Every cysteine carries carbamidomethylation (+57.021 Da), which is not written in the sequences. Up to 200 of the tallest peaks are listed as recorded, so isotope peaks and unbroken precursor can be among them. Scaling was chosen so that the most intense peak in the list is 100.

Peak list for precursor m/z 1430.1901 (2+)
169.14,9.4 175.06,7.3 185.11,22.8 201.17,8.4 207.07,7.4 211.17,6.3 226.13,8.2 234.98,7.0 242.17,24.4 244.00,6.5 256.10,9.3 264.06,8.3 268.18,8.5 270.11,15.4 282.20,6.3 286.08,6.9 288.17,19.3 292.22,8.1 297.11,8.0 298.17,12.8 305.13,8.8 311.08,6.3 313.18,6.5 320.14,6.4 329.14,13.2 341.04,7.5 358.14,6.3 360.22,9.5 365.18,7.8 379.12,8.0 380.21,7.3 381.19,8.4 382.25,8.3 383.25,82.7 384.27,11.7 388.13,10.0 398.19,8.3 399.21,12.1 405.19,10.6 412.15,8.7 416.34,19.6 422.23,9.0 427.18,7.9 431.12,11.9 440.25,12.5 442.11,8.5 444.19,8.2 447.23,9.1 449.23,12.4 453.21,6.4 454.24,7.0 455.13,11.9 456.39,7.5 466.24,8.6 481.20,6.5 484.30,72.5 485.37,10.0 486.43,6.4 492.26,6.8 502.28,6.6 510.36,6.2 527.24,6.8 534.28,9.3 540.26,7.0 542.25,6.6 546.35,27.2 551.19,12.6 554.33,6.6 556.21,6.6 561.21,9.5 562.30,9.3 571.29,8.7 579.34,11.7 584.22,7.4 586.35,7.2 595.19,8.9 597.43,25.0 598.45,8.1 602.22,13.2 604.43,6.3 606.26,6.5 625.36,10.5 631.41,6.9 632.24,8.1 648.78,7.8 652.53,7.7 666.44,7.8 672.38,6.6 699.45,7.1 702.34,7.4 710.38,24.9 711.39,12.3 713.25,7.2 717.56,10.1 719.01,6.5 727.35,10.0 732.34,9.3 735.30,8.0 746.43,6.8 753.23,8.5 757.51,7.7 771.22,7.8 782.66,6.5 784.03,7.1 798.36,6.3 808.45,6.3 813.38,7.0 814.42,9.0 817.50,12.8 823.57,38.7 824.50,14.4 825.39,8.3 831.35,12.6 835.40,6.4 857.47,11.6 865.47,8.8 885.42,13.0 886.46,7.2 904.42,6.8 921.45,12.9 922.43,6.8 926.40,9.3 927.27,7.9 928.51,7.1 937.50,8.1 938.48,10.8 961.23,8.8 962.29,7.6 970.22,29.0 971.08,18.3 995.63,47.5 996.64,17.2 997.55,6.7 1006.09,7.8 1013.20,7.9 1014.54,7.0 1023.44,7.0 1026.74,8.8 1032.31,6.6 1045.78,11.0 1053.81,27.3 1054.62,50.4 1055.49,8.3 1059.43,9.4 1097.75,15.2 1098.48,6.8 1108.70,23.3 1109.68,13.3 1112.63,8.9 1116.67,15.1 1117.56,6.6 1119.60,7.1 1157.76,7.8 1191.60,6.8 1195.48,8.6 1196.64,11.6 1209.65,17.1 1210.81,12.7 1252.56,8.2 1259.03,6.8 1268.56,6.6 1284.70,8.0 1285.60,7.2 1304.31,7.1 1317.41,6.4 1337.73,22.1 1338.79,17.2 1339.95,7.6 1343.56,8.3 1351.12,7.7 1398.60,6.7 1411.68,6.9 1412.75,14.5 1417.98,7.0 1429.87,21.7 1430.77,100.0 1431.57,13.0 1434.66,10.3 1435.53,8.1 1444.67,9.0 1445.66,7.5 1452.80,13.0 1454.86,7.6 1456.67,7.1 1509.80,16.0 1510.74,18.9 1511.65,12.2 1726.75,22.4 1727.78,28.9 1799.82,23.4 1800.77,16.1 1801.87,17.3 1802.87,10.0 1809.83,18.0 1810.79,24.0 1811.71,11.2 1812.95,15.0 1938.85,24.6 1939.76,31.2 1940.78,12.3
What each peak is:
m/z 175.06: b2
m/z 185.11: y1
m/z 268.18: y2-H2O
m/z 270.11: b3-H2O
m/z 286.08: y2
m/z 288.17: b3
m/z 383.25: y3
m/z 384.27: y3 13C
m/z 398.19: b4-H2O
m/z 399.21: b4-NH3
m/z 416.34: b4
m/z 466.24: y4-H2O
m/z 484.30: y4
m/z 485.37: y4 13C
m/z 561.21: b5-H2O
m/z 579.34: b5
m/z 597.43: y5
m/z 598.45: y5 13C
m/z 666.44: b6
m/z 710.38: y6
m/z 711.39: y6 13C
m/z 735.30: b7-H2O
m/z 823.57: y7
m/z 824.50: y7 13C
m/z 835.40: y15++
m/z 904.42: b9-NH3
m/z 921.45: b9
m/z 922.43: b9 13C
m/z 938.48: y8
m/z 970.22: y18++
m/z 995.63: y9
m/z 996.64: y9 13C
m/z 1053.81: y20++
m/z 1097.75: y21++
m/z 1108.70: y10
m/z 1109.68: y10 13C
m/z 1209.65: y11
m/z 1210.81: y11 13C
m/z 1337.73: y12
m/z 1338.79: y12 13C
m/z 1452.80: y13
m/z 1509.80: y14
Potential peptides:
#1 SSLQYSSPAPDGCGDQTLGDLLLTPTR(+10.01)	99%
Modified residues: a heavy SILAC label on R27; Monoisotopic mass: 2858.3632 Da; Precursor error: +0.9 ppm; Protein match: Trifunctional purine biosynthetic protein adenosine-3 (GART, P22102); Species: Homo sapiens; Order taken from the database: P8-A9, P10-G12

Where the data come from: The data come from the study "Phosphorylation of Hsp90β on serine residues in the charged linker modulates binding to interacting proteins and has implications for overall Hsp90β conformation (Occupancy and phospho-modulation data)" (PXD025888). The analysed material came from Homo sapiens. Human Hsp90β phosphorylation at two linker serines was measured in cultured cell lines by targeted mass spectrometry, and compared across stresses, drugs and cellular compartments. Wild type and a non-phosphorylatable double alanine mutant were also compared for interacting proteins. Data were collected on Orbitrap Fusion. Fragment m/z values are accurate only to about 0.5.